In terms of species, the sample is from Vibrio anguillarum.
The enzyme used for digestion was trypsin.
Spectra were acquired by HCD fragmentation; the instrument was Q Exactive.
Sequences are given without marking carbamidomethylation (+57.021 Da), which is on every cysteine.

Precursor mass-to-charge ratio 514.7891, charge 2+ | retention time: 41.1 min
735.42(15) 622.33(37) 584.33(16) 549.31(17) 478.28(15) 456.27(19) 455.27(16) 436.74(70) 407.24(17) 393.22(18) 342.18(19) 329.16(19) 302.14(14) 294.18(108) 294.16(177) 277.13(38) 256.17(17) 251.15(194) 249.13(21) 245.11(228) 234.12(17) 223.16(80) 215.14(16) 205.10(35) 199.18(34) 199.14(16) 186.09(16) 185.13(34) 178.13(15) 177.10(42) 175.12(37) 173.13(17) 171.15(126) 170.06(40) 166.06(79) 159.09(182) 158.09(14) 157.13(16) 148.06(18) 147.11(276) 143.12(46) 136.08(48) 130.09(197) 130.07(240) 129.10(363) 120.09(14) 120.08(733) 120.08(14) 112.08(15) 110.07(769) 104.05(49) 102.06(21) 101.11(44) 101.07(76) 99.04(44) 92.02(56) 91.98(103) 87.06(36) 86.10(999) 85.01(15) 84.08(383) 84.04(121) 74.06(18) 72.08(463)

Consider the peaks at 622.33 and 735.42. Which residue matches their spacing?
The residue matching the gap of 113.09 is leucine or isoleucine (L/I), residue mass 113.08.

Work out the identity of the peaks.
| m/z | ion |
|---|---|
| 84.08 | Imm-K-NH3 |
| 86.10 | Imm-L/I |
| 101.11 | Imm-K |
| 110.07 | Imm-H |
| 120.08 | Imm-F |
| 129.10 | a(1) |
| 130.09 | y(1)-NH3 |
| 147.11 | y(1) |
| 157.13 | internal-LA-CO |
| 159.09 | Imm-W |
| 185.13 | internal-LA |
| 223.16 | internal-HL-CO |
| 251.15 | internal-HL |
| 256.17 | internal-LAA |
| 294.16 | b(2) |
| 294.18 | y(2) |
| 329.16 | internal-AAW |
| 393.22 | internal-HLAA |
| 407.24 | b(3) |
| 436.74 | y(7)++ |
| 478.28 | b(4) |
| 549.31 | b(5) |
| 622.33 | y(5) |
| 735.42 | y(6) |

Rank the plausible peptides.
(+43.01)-LHLAAWFK
Probability: 85%
Not ruled out: -